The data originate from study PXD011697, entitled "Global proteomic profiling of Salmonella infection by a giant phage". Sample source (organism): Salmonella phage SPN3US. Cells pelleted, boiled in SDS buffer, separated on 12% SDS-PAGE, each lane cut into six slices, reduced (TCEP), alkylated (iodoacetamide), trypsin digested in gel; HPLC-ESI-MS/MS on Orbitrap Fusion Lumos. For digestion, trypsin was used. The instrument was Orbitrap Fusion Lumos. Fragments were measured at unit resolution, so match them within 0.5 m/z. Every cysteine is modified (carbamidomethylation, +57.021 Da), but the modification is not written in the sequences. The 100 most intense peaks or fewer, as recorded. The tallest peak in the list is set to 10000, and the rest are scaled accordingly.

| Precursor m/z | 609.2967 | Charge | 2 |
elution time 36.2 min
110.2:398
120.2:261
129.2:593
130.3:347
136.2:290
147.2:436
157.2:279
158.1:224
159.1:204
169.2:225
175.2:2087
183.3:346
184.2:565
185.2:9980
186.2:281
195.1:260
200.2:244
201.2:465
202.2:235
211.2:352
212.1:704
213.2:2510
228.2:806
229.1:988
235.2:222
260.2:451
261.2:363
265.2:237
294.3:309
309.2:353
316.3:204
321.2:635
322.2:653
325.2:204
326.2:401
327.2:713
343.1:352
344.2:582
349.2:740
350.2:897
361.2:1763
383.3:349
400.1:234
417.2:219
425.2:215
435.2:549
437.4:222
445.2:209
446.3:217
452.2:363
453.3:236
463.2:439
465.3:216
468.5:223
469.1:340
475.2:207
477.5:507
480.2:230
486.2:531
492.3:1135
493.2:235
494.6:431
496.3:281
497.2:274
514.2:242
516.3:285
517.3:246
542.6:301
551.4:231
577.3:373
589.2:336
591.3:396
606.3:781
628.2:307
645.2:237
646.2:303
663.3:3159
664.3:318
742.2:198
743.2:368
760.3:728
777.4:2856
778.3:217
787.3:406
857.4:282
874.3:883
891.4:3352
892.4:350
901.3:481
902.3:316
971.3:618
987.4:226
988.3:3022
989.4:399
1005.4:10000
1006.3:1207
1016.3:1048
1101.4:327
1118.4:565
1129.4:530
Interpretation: VINNNGNMWR, 99%
Formula: C51H80N18O15S
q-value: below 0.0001
Precursor neutral mass: 1216.579 Da
Residues the ladder does not order: V1-I2
Fragment ions:
1005.4 → y8
185.2 → a2
891.4 → y7
663.3 → y5
777.4 → y6
213.2 → b2
175.2 → y1
361.2 → y2
1006.3 → y8+i
492.3 → y3
874.3 → y7-NH3
606.3 → y4
760.3 → y6-NH3
327.2 → b3
344.2 → y2-NH3
309.2 → b3-H2O
892.4 → y7+i
589.2 → y4-NH3
664.3 → y5+i
857.4 → b8
157.2 → y1-H2O
195.1 → b2-H2O
493.2 → y3+i
778.3 → y6+i
475.2 → y3-NH3